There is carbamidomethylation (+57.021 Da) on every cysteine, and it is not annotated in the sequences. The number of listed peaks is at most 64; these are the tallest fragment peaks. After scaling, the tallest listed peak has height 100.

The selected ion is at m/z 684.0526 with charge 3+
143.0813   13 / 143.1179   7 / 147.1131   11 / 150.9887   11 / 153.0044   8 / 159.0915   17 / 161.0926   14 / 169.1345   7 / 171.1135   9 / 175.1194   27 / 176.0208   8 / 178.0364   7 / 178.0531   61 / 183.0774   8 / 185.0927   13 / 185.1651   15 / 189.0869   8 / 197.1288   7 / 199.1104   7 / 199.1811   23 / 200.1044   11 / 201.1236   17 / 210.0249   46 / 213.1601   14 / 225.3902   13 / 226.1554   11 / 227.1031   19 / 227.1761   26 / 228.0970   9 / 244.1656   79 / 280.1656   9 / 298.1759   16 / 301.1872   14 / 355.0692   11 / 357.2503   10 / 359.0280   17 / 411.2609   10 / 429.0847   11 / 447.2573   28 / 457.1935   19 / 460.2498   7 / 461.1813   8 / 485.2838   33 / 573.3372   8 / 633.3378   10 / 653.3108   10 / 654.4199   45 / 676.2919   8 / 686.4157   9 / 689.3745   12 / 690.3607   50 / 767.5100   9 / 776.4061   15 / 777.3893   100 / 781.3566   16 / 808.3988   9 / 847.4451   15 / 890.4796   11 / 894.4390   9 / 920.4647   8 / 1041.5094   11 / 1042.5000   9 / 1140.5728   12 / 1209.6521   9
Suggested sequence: STPEETPVKQSVIPSIIPK
Match confidence: fairly high
Mods: none
Molecular formula: C92H156N22O30
Monoisotopic mass: 2049.1358 Da
Mass error: +0.1 ppm
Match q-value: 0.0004
Protein's organism: Saccharomyces cerevisiae
Stretches of unproven order: S1-T2, P3-V12, P14-I16
What each peak is: 147.1131 [y1], 161.0926 [a2], 189.0869 [b2], 226.1554 [y2-H2O], 244.1656 [y2], 280.1656 [TPV-H2O internal], 298.1759 [TPV internal], 357.2503 [y3], 411.2609 [IPSI internal], 457.1935 [TPEE internal], 653.3108 [PEETPV internal], 654.4199 [y6], 690.3607 [b13-NH3 2+], 767.5100 [y7]

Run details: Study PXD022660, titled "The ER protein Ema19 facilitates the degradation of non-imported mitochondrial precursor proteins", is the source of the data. Species listed for the study: Chlamydomonas reinhardtii and Saccharomyces cerevisiae. Experimental condition: material: cell lysate; medium: full medium with 2% glucose; extract: GFP-Trap co-immunoprecipitation, on-bead tryptic digest. The peptides result from digestion with trypsin. Spectra were acquired on Q Exactive HF. Fragment m/z values are singly charged equivalents where a charge could be assigned, and as recorded otherwise.